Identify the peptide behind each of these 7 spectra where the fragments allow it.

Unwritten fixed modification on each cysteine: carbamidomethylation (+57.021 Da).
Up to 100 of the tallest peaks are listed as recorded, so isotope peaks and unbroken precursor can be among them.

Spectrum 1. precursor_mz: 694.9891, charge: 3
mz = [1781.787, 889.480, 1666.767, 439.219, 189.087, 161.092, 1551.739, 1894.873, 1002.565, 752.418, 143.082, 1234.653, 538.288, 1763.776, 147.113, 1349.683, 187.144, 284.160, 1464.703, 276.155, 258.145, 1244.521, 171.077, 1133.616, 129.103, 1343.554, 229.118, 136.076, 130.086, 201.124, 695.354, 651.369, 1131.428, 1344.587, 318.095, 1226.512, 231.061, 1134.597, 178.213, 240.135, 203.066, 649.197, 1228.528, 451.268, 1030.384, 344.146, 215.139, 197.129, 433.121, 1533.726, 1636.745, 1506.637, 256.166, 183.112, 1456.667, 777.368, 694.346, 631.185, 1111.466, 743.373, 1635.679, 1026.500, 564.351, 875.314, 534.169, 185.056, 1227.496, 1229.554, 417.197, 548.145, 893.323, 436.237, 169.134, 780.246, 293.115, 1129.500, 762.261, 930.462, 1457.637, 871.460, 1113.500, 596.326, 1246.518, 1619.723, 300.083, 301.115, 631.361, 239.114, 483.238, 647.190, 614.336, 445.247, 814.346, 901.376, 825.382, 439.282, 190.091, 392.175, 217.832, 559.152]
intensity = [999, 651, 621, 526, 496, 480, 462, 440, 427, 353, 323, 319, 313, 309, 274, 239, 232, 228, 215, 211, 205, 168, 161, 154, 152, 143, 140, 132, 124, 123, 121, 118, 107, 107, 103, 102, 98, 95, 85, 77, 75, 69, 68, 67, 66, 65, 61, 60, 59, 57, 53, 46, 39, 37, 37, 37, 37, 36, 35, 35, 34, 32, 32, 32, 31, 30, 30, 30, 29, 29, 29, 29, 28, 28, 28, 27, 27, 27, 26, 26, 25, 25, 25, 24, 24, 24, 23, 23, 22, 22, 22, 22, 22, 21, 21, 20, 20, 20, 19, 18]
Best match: STLDDSDDTMLHTIVYEK
Match confidence: confident
Intensity explained: 79%
Neutral mass: 2081.945 Da
Peak annotations: y15+ = 1781.79, y7+ = 889.48, y14+ = 1666.77, y3+ = 439.22, b2+ = 189.09, a2+ = 161.09, y13+ = 1551.74, y16+ = 1894.87, y8+ = 1002.57, y6+ = 752.42, y10+ = 1234.65, y4+ = 538.29, y15-H2O+ = 1763.78, y1+ = 147.11, y11+ = 1349.68, internal TL-CO = 187.14, b3-H2O+ = 284.16, y12+ = 1464.70, y2+ = 276.16, y2-H2O+ = 258.15, b2-H2O+ = 171.08, y9+ = 1133.62, y1-H2O+ = 129.10, internal LD = 229.12, Y immonium = 136.08, y1-NH3+ = 130.09, internal LD-CO = 201.12, y5+ = 651.37, internal DDS = 318.10, internal DD = 231.06, internal DS = 203.07, internal HTIV = 451.27, internal LDD = 344.15, internal TL = 215.14, internal TL-H2O = 197.13, internal DDSD = 433.12, y13-H2O+ = 1533.73, internal DS-H2O = 185.06, b4+ = 417.20, y7-H2O++ = 436.24, internal YE = 293.12, y7-H2O+ = 871.46, internal DDS-H2O = 300.08, internal HT = 239.11, internal TMLH = 483.24, y7++ = 445.25, y14-NH3++ = 825.38, b2+ 13C = 190.09

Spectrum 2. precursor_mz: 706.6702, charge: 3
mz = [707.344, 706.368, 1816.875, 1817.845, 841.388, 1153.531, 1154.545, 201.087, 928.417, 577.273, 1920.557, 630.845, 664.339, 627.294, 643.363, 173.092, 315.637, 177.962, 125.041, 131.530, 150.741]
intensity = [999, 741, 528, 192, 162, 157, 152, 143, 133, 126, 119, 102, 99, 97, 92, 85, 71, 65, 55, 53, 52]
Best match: AETPPLNNQPQSSGAAHNER
Match confidence: probable
Intensity explained: 34%
Neutral mass: 2116.989 Da
Peak annotations: y17+ = 1816.88, y8+ = 841.39, y11+ = 1153.53, b2+ = 201.09, y9+ = 928.42, y11++ = 577.27, internal PPLNNQ = 664.34, a2+ = 173.09

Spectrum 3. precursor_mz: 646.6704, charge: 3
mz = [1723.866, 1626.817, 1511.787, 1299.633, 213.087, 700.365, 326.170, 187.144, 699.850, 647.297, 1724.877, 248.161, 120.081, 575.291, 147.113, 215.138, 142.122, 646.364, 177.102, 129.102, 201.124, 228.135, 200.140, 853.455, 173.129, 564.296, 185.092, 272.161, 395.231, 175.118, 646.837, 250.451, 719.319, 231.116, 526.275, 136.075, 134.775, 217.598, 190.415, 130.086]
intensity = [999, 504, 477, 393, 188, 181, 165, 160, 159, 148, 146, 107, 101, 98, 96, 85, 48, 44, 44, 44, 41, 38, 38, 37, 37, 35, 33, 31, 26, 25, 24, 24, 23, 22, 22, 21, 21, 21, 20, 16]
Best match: ITPDLVGDRPNTYTFTK
Match confidence: confident
Intensity explained: 81%
Neutral mass: 1936.989 Da
Peak annotations: y15+ = 1723.87, y14+ = 1626.82, y13+ = 1511.79, y11+ = 1299.63, internal PD = 213.09, internal PDL = 326.17, a2+ = 187.14, y12++ = 699.85, y15+ 13C = 1724.88, y2+ = 248.16, F immonium = 120.08, y15+++ = 575.29, y1+ = 147.11, b2+ = 215.14, y1-H2O+ = 129.10, y9++ = 564.30, internal PD-CO = 185.09, y3+ = 395.23, Y immonium = 136.08, y1-NH3+ = 130.09

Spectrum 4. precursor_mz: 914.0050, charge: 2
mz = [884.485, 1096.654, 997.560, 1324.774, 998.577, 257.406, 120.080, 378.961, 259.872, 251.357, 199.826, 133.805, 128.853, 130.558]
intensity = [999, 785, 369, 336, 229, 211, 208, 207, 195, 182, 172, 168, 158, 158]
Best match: QVFQDIVLPLQELER
Match confidence: possible
Neutral mass: 1825.995 Da
Peak annotations: y7+ = 884.49, y9+ = 1096.65, y8+ = 997.56, F immonium = 120.08

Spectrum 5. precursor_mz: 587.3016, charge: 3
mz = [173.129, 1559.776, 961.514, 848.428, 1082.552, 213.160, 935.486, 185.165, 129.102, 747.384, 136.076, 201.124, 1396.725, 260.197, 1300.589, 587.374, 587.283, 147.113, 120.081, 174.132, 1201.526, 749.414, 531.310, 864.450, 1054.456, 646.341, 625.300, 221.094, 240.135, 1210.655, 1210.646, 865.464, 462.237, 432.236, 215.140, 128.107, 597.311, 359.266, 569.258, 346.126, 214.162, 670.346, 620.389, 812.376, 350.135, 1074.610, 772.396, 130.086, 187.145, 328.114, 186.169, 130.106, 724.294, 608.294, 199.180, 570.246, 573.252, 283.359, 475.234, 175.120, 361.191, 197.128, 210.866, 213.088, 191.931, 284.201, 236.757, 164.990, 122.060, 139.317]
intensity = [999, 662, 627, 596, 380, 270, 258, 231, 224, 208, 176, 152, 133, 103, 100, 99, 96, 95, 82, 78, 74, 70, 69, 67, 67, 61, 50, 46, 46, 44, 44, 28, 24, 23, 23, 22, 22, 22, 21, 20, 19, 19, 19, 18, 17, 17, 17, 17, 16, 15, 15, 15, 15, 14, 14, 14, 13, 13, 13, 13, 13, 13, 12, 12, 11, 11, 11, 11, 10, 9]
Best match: SIYGEKFADENFVLK
Match confidence: confident
Intensity explained: 62%
Neutral mass: 1758.883 Da
Peak annotations: a2+ = 173.13, y13+ = 1559.78, y9+ = 1082.55, internal VL = 213.16, y8+ = 935.49, internal VL-CO = 185.17, y1-H2O+ = 129.10, Y immonium = 136.08, b2+ = 201.12, y12+ = 1396.73, y2+ = 260.20, y1+ = 147.11, F immonium = 120.08, a2+ 13C = 174.13, y6+ = 749.41, y7+ = 864.45, internal YG = 221.09, y10+ = 1210.65, internal GEKF = 462.24, y10-NH3++ = 597.31, y3+ = 359.27, internal VL 13C = 214.16, y11++ = 670.35, internal YGE = 350.14, y1-NH3+ = 130.09, internal VL-CO 13C = 186.17, y1-H2O+ 13C = 130.11

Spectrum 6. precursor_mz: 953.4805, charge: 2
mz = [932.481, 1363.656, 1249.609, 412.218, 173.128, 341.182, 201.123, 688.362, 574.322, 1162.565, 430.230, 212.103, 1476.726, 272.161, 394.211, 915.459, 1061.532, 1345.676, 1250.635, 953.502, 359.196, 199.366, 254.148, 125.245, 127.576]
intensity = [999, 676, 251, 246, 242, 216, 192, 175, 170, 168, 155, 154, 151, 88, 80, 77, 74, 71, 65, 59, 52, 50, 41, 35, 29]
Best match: SLASAINSTEPFNGQELK
Match confidence: confident
Intensity explained: 88%
Neutral mass: 1904.946 Da
Peak annotations: y8+ = 932.48, y12+ = 1363.66, y11+ = 1249.61, b5-H2O+ = 412.22, a2+ = 173.13, b4-H2O+ = 341.18, b2+ = 201.12, y6+ = 688.36, y5+ = 574.32, y10+ = 1162.57, b5+ = 430.23, y13+ = 1476.73, b3+ = 272.16, y8-NH3+ = 915.46, y9+ = 1061.53, b4+ = 359.20, b3-H2O+ = 254.15

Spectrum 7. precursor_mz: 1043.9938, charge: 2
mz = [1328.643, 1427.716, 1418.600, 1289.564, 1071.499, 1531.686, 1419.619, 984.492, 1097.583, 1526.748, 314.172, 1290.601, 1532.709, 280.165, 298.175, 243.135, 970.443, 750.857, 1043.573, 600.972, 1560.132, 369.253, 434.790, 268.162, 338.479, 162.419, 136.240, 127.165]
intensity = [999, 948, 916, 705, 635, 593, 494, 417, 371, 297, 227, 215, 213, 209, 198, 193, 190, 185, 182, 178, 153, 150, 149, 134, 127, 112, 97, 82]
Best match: ELAELLESMTSSSEEYLR
Match confidence: probable
Intensity explained: 37%
Neutral mass: 2085.973 Da
Peak annotations: y12+ = 1418.60, y11+ = 1289.56, y9+ = 1071.50, y13+ = 1531.69, b3+ = 314.17, b2+ = 243.14, y8+ = 970.44

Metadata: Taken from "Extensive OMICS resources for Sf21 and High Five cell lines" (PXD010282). The study's record names Spodoptera frugiperda and Trichoplusia ni. Protease used: trypsin. The software merged each recognised isotope cluster into one peak at charge 1.